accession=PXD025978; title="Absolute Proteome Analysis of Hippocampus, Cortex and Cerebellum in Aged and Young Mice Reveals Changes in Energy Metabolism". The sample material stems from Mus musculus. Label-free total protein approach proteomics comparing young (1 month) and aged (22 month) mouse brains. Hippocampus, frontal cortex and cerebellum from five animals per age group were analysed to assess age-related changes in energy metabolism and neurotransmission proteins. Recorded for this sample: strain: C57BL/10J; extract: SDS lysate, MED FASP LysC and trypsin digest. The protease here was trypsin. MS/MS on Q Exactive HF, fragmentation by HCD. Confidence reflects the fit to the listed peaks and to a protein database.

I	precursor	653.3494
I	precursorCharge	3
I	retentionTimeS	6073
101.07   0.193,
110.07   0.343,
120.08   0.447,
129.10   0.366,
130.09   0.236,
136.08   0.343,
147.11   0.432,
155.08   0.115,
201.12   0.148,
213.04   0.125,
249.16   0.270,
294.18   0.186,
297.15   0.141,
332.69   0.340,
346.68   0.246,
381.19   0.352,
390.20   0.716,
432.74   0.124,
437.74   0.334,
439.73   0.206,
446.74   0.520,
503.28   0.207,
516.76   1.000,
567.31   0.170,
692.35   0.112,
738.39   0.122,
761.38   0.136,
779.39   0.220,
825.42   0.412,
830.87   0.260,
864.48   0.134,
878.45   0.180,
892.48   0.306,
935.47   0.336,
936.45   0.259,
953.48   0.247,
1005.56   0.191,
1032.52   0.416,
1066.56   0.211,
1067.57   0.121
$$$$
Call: HARNNVSLLQSCIDLFK
Reliability: confident
Elemental formula: C85H140N26O25S
Calculated mass: 1957.0204 Da
Precursor error: +3.1 ppm
Bond coverage: 9 of 16
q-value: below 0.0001
Protein match: Sorting nexin-5 (Snx5, Q9D8U8)
Position in protein: 386-402
Protein's organism: Mus musculus
Measured neutral mass: 1957.026 Da
Peaks accounted for:
- 390.20: b7^2
- 446.74: b8^2
- 120.08: imm(F)
- 147.11: y1
- 825.42: y7
- 129.10: y1-H2O
- 381.19: b7-H2O^2
- 110.07: imm(H)
- 935.47: y8-H2O
- 437.74: b8-H2O^2
- 892.48: b8
- 936.45: y8-NH3
- 953.48: y8
- 346.68: b6^2
- 130.09: y1-NH3
- 779.39: b7
- 1066.56: y9
- 503.28: b9^2
- 101.07: imm(Q)
- 1005.56: b9
- 294.18: y2
- 567.31: b10^2
- 201.12: internal SL
- 297.15: b5^2
- 761.38: b7-H2O
- 864.48: a8
- 738.39: y6